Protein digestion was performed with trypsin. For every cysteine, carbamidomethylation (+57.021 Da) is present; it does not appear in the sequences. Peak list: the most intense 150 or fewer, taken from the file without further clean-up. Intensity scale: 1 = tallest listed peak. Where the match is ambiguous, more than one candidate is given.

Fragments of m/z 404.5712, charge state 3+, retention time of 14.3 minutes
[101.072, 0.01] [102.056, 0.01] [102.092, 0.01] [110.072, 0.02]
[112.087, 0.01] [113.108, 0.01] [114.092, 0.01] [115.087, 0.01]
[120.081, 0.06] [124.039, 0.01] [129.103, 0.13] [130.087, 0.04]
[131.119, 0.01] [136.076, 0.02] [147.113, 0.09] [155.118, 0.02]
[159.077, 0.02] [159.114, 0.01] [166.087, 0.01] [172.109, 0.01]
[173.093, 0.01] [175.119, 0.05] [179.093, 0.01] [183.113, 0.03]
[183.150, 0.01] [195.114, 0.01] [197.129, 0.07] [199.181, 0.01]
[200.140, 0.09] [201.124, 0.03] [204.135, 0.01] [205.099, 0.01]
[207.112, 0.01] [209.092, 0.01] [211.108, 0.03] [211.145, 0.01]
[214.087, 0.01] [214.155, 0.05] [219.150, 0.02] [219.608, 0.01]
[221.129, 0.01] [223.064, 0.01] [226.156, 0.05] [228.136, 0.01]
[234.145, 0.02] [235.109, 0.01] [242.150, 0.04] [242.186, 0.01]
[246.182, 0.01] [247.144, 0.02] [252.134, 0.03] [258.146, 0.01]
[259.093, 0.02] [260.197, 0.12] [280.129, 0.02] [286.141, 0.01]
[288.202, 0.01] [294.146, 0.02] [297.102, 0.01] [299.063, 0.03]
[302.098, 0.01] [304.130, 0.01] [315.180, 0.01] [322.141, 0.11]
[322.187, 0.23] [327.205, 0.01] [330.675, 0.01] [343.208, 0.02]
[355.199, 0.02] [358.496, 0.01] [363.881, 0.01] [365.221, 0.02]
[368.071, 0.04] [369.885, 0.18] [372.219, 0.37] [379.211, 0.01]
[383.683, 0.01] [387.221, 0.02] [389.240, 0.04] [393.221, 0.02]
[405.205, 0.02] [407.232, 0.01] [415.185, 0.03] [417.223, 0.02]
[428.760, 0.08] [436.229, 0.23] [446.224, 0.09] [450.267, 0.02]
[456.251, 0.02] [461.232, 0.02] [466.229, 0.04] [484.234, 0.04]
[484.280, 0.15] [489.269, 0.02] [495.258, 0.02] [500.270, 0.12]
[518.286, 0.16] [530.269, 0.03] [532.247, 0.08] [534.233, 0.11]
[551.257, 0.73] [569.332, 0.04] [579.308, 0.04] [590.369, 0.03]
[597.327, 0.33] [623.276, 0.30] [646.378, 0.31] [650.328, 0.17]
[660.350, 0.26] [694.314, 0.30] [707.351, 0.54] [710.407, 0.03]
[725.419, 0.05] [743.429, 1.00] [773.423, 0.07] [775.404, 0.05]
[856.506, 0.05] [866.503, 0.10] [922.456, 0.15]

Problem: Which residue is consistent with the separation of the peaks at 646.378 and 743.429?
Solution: Observed difference: 97.051. Matching residue: proline (P). Residue mass: 97.053.

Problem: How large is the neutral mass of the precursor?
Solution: Neutral mass = 3 × (m/z − 1.00728) = 1210.692 Da.

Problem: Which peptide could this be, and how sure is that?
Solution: NIQLPKEEIK, probability 99%

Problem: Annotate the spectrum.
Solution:
mz,ion
101.072,Q immonium
102.056,E immonium
129.103,y1-H2O
130.087,y1-NH3
147.113,y1
200.140,a2
211.108,b2-NH3
228.136,b2
242.186,y2-H2O
260.197,y2
315.180,y5-NH3++
355.199,int PKE
372.219,y6++
389.240,y3
428.760,y7++
484.280,y8-NH3++
500.270,y4-H2O
518.286,y4
597.327,int PKEEI
646.378,y5
725.419,y6-H2O
743.429,y6
856.506,y7

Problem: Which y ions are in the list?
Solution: y1, y2, y3, y4, y5, y6 and y7.